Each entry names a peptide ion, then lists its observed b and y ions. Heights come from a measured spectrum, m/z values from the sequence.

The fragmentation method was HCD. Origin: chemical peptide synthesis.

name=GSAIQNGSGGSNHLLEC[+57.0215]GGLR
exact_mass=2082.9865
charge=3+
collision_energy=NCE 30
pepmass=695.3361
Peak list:
mass=145.061;height=4 (b_2)
mass=175.119;height=12 (y_1)
mass=216.098;height=28 (b_3)
mass=329.182;height=18 (b_4)
mass=402.246;height=4 (y_4)
mass=457.241;height=4 (b_5)
mass=562.277;height=15 (y_5)
mass=628.305;height=4 (b_7)
mass=628.314;height=4 (y_11²⁺)
mass=656.825;height=10 (y_12²⁺)
mass=685.336;height=23 (y_13²⁺)
mass=691.319;height=19 (y_6)
mass=728.852;height=21 (y_14²⁺)
mass=757.362;height=66 (y_15²⁺)
mass=804.403;height=31 (y_7)
mass=814.384;height=100 (y_16²⁺)
mass=870.392;height=79 (b_18²⁺)
mass=878.413;height=64 (y_17²⁺)
mass=917.487;height=18 (y_8)
mass=934.955;height=16 (y_18²⁺)
mass=1054.546;height=8 (y_9)
//

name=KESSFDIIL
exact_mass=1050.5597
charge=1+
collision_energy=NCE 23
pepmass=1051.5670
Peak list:
mass=579.277;height=7 (b_5)
mass=694.304;height=25 (b_6)
mass=794.429;height=2 (y_7)
mass=807.388;height=64 (b_7)
mass=920.472;height=100 (b_8)
mass=923.472;height=2 (y_8)
//

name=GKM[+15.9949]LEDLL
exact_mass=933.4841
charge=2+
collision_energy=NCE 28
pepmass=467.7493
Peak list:
mass=132.102;height=100 (y_1)
mass=186.124;height=9 (b_2)
mass=245.186;height=14 (y_2)
mass=288.147;height=1 (b_5²⁺)
mass=333.159;height=4 (b_3)
mass=345.660;height=9 (b_6²⁺)
mass=360.213;height=1 (y_3)
mass=402.202;height=5 (b_7²⁺)
mass=446.243;height=13 (b_4)
mass=489.255;height=1 (y_4)
mass=575.286;height=17 (b_5)
mass=690.313;height=73 (b_6)
mass=803.397;height=33 (b_7)
//

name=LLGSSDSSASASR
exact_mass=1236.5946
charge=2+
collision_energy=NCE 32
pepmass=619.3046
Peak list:
mass=175.119;height=7 (y_1)
mass=227.175;height=25 (b_2)
mass=284.197;height=7 (b_3)
mass=420.220;height=6 (y_4)
mass=562.763;height=8 (y_12²⁺)
mass=578.289;height=9 (y_6)
mass=665.321;height=18 (y_7)
mass=780.348;height=7 (y_8)
mass=867.380;height=20 (y_9)
mass=954.412;height=10 (y_10)
mass=1011.434;height=100 (y_11)
mass=1124.518;height=6 (y_12)
//

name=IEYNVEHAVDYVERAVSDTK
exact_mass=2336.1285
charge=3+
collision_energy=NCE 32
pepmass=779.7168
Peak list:
mass=147.113;height=17 (y_1)
mass=182.097;height=2 (y_3²⁺)
mass=243.134;height=50 (b_2)
mass=248.160;height=100 (y_2)
mass=363.187;height=2 (y_3)
mass=406.197;height=7 (b_3)
mass=450.219;height=8 (y_4)
mass=520.240;height=9 (b_4)
mass=549.288;height=3 (y_5)
mass=584.304;height=20 (y_10²⁺)
mass=619.309;height=6 (b_5)
mass=620.325;height=5 (y_6)
mass=691.352;height=5 (y_12²⁺)
mass=726.870;height=15 (y_13²⁺)
mass=748.351;height=2 (b_6)
mass=776.426;height=2 (y_7)
mass=795.400;height=40 (y_14²⁺)
mass=859.413;height=2 (b_14²⁺)
mass=859.921;height=37 (y_15²⁺)
mass=885.410;height=7 (b_7)
mass=894.931;height=2 (b_15²⁺)
mass=905.469;height=5 (y_8)
mass=909.455;height=20 (y_16²⁺)
mass=944.465;height=6 (b_16²⁺)
mass=956.447;height=7 (b_8)
mass=966.477;height=21 (y_17²⁺)
mass=1004.537;height=2 (y_9)
mass=1045.495;height=56 (b_18²⁺)
mass=1048.008;height=32 (y_18²⁺)
mass=1096.019;height=4 (b_19²⁺)
mass=1112.529;height=12 (y_19²⁺)
mass=1167.600;height=5 (y_10)
mass=1170.543;height=8 (b_10)
mass=1282.627;height=5 (y_11)
mass=1381.696;height=4 (y_12)
mass=1452.733;height=4 (y_13)
//